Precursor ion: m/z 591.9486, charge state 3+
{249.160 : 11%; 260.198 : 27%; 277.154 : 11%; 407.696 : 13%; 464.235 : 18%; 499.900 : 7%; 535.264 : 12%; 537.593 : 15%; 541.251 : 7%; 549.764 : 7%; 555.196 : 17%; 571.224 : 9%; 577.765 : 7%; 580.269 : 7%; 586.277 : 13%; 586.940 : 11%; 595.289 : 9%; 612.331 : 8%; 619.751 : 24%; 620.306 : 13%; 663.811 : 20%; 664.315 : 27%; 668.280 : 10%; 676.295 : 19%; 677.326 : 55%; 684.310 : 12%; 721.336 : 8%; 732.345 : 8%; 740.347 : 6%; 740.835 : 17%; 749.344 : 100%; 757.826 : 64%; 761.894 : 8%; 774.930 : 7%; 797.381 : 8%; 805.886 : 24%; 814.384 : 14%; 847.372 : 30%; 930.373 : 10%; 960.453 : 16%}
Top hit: YLGNHFDIHGGGMDLK, 99%
Mods: none
Elemental formula: C79H116N22O23S
Monoisotopic mass: 1772.8304 Da
Explained intensity: 75%
Bonds covered: 10 of 15
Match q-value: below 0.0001
Protein match: Cysteine--tRNA ligase (cysS, A0ABY0LMX5)
Observed mass: 1772.824 Da
Stretches of unproven order: G3-N4, G11-D14, L15-K16
Identified fragments:
mz,ion
260.198,y2
620.306,y6
677.326,y7
814.384,y8
407.696,y8^2
464.235,y9^2
595.289,y11^2
663.811,y12^2
749.344,y14^2
499.900,y14^3
805.886,y15^2
537.593,y15^3
277.154,b2
732.345,b6
847.372,b7
960.453,b8
577.765,b10^2
757.826,b14^2
740.347,y14-H2O^2
740.835,y14-NH3^2
797.381,y15-NH3^2
249.160,a2
586.277,parent-NH3^3
664.315,y12^2 M+1

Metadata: Taxonomy: Flavobacterium sp. F52. The sample: material: whole cells; medium: minimal A medium with glucose. The protease here was trypsin. Spectrometer: Orbitrap Fusion.